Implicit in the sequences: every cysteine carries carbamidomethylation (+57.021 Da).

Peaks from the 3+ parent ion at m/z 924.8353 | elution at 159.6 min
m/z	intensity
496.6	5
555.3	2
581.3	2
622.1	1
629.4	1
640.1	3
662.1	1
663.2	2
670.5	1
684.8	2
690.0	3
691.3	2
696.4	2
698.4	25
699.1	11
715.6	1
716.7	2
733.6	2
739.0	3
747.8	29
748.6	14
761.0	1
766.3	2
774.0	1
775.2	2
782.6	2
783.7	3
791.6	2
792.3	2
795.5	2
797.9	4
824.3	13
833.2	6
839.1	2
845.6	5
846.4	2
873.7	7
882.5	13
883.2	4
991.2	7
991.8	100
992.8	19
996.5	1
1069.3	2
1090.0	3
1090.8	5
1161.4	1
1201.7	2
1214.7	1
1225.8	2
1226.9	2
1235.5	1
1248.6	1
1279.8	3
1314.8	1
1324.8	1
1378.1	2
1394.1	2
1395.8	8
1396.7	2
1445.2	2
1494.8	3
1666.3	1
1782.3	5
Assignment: GAEILADTFKDYAVSTVPVVDALHLK
P(correct): 0.99
Mods: none; Calculated mass: 2771.4745 Da; Error: +3.4 ppm; Bond coverage: 7 of 25; Protein's organism: Bos taurus; Order not shown by the fragments: G1-Y12, P18-V20, D21-K26
Identified fragments: 696.4 = y6 | 991.8 = y9 | 496.6 = y9++ | 1090.8 = y10 | 640.1 = y12++ | 663.2 = b12++ | 1395.8 = b13 | 698.4 = b13++ | 1494.8 = b14 | 747.8 = b14++ | 791.6 = b15++ | 739.0 = b14-H2O++ | 782.6 = b15-H2O++ | 882.5 = y24+++ or b17-H2O++ | 992.8 = y9 isotope | 1396.7 = b13 isotope

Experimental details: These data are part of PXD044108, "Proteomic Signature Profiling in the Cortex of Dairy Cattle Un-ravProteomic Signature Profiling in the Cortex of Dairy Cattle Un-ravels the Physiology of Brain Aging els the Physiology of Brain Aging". The material is from Bos taurus. Sample details: material: brain cortex; health: healthy; treatment: aged (16-24 years). Peptides were produced with trypsin as the protease. Fragmentation: CID; instrument: LTQ Orbitrap. MS2 resolution: low (0.5 m/z tolerance).